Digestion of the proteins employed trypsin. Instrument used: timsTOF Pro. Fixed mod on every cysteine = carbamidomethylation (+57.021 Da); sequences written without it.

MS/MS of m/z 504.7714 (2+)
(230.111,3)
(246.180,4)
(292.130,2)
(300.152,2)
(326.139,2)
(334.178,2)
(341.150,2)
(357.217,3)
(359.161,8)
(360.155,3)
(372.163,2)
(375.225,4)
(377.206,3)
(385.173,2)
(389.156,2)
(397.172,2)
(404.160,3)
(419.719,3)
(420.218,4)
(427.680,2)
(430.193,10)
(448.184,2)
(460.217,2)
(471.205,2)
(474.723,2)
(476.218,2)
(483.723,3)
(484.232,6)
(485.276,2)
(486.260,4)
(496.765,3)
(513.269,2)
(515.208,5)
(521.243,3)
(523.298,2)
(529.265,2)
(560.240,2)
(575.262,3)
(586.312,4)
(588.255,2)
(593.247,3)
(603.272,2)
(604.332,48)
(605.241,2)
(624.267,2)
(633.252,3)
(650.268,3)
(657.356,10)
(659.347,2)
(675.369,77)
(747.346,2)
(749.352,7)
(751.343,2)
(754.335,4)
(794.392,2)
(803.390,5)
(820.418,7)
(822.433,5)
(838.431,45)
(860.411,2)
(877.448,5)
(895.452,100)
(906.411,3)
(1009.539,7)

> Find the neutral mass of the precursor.
1007.528 Da, from (m/z − 1.00728) × 2.

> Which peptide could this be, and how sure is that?
LGYATQEVK (prob. 0.99)

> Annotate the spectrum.
895.452 y8+; 675.369 y6+; 604.332 y5+; 838.431 y7+; 430.193 ATQE internal; 657.356 y6-H2O+; 820.418 y7-H2O+; 877.448 y8-H2O+; 486.260 y4-NH3+; 375.225 y3+; 246.180 y2+; 419.719 y7++; 357.217 y3-H2O+; 485.276 y4-H2O+; 334.178 b3+; 292.130 GYA internal

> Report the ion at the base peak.
Peak at m/z 895.452, assigned y8+: the last 8 residues (GYATQEVK), charge 1+.

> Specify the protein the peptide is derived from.
SusC/RagA family protein (BKM63_03350, A0A1J7BY85), residues 118 to 126; it is shared, with other genes numbering 1.